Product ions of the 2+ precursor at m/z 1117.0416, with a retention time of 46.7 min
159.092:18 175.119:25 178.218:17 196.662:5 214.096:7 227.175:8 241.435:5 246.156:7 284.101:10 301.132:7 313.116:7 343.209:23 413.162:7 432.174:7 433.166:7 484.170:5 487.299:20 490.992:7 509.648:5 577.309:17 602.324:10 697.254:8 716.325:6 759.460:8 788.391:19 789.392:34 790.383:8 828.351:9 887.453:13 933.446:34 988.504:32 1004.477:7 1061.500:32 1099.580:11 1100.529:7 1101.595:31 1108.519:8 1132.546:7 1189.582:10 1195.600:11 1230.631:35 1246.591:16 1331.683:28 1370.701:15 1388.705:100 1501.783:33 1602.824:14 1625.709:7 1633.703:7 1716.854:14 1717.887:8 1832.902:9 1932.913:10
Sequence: WNTDNTLGTEITVE(cam)DQLAR
ID confidence: 85%
Also possible: anything else (confidence 15%)
Formula: C94H149N27O36 | Mass error: +1.2 ppm | Explained intensity: 56% | Cleavages seen: 15 of 18 | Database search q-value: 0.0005 | From protein: Non-selective voltage-gated ion channel VDAC1 (VDAC1, P21796) | Location: 75-93 | Protein's organism: Homo sapiens | Observed mass: 2232.069 Da | Residues whose order the peaks leave open: W1-N2, T3-D4, Q16-L17
Identified fragments: {"W immonium": 159.09, "y1": 175.12, "y2": 246.16, "b2-NH3": 284.10, "b2": 301.13, "int(TDNT)": 432.17, "y4": 487.30, "y5": 602.32, "y6": 788.39, "b7-NH3": 828.35, "y7": 887.45, "y8": 988.50, "y9": 1101.60, "p-NH3^2": 1108.52, "y10": 1230.63, "y11": 1331.68, "y12-H2O": 1370.70, "y12": 1388.71, "y13": 1501.78, "y14": 1602.82, "y15": 1716.85}

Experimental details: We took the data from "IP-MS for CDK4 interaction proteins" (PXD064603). The origin of the sample is Homo sapiens. Sample details: strain: HEK-293T; material: cells; genotype: Flag empty vector; treatment: anti-Flag immunoprecipitation; time: 48 h after transfection; extract: Flag M2-agarose pull-down, SDS-PAGE. Digestion: trypsin. Instrument and fragmentation method: Orbitrap Fusion Lumos, HCD.